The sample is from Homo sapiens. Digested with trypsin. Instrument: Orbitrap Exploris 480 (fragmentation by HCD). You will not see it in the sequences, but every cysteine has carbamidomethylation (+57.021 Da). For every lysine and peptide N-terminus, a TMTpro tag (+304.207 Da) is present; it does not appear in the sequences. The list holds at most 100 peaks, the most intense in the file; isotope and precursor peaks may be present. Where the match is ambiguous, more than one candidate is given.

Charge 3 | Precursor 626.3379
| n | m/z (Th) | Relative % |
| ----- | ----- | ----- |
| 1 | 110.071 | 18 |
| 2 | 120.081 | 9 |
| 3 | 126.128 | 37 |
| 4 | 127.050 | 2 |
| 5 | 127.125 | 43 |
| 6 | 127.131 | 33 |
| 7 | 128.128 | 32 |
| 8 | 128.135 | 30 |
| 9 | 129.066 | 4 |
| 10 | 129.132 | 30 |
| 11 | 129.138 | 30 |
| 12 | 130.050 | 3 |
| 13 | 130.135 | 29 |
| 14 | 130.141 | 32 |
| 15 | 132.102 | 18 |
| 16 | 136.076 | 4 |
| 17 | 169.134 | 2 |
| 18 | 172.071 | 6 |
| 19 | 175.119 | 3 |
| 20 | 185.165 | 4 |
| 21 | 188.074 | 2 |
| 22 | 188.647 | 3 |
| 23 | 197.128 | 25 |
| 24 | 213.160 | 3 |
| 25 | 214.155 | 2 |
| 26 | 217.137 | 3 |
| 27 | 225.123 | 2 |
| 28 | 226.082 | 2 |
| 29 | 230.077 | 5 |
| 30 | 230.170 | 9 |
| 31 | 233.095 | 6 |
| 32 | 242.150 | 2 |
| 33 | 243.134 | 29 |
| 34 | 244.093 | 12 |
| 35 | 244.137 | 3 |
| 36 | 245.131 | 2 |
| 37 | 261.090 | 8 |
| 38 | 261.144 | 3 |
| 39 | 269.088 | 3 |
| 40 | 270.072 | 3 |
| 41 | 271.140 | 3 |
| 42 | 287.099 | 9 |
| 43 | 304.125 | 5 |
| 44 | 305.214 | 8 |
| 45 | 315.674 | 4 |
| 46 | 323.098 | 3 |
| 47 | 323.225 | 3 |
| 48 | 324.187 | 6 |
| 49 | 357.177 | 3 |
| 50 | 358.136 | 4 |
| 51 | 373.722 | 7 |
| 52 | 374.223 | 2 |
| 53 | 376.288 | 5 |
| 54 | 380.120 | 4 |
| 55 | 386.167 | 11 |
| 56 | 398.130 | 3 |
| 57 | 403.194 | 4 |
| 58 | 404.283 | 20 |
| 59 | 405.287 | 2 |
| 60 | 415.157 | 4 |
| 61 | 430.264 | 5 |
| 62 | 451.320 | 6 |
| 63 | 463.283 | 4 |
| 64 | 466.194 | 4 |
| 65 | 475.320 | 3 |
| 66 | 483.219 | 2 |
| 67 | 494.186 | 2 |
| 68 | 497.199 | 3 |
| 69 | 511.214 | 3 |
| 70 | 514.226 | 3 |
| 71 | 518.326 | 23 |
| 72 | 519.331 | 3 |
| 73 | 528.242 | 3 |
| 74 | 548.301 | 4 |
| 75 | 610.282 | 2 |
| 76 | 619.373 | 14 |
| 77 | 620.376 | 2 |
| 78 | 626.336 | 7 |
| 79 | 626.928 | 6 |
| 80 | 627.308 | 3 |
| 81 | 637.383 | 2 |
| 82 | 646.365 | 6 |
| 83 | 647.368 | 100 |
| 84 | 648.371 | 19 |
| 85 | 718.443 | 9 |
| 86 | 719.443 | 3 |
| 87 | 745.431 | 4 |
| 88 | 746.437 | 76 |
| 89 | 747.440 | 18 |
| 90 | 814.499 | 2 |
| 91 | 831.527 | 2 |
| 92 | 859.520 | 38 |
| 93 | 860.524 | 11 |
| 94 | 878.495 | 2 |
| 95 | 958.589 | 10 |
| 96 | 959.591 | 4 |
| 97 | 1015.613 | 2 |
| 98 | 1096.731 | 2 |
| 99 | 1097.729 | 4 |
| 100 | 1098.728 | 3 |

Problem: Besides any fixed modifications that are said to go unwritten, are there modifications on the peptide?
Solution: No, none to report.

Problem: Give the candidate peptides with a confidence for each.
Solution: VNEVIVGNDQLMEI
Probability correct: 99%
Competing matches: none in contention

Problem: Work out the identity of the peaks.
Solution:
tag reporter	126.128
tag reporter	127.125
tag reporter	127.131
tag reporter	128.128
tag reporter	128.135
tag reporter	129.132
tag reporter	129.138
tag reporter	130.135
tag reporter	130.141
GN internal	172.071
VI-CO internal	185.165
VI internal	213.160
QL-CO internal	214.155
LM-CO internal	217.137
NE-H2O internal	226.082
ND internal	230.077
ME-CO internal	233.095
QL internal	242.150
y2-H2O	243.134
NE internal	244.093
y2-H2O 13C	244.137
LM internal	245.131
ME internal	261.090
y2	261.144
VGN internal	271.140
GND internal	287.099
cleaved tag	305.214
DQL internal	357.177
NDQ internal	358.136
a1	376.288
VGND internal	386.167
b1	404.283
b1 13C	405.287
GNDQ internal	415.157
b2	518.326
b2 13C	519.331
a3	619.373
a3 13C	620.376
p³⁺	626.336
b3	647.368
b3 13C	648.371
a4	718.443
a4 13C	719.443
b4	746.437
b4 13C	747.440
a5	831.527
b5	859.520
b5 13C	860.524
b6	958.589
b6 13C	959.591
b7	1015.613

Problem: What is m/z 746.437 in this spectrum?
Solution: That's b4 at m/z 746.437, in other words the first 4 residues (VNEV), charge 1+.

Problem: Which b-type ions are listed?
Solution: b1, b2, b3, b4, b5, b6 and b7.